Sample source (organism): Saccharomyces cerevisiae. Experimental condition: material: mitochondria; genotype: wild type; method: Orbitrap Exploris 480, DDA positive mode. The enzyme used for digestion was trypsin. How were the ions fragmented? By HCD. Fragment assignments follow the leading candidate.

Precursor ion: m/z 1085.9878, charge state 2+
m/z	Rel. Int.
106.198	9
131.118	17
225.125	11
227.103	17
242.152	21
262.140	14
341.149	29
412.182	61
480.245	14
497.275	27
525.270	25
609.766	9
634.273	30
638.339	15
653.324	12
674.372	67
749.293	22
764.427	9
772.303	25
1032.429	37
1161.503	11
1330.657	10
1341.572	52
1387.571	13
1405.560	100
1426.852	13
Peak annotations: y12 = 1405.560 | internal PENA = 412.182 | y9 = 1032.429 | y6 = 634.273 | internal PEN = 341.149 | internal PM(ox)EPWN(deam) = 772.303 | internal PENAI = 525.270 | y7 = 749.293 | b2 = 242.152 | y2 = 262.140 | y12-H2O = 1387.571 | b6 = 653.324 | b2-NH3 = 225.125
First choice: LQPENAIPM(ox)EPWN(deam)GEADDK
P(correct): 90%
Close rivals: none close
Modifications: oxidation on M9 and deamidation on N13
Mass error: +4.0 ppm
Explained intensity: 60%
Bond coverage: 7 of 18
Protein match: Mitochondrial import inner membrane translocase subunit TIM50 (TIM50, Q02776)
Location: 301-319
Organism: Saccharomyces cerevisiae
Measured neutral mass: 2169.961 Da
Stretches of unproven order: L1-Q2, P3-A6, P8-E10, P11-W12, G14-D17, D18-K19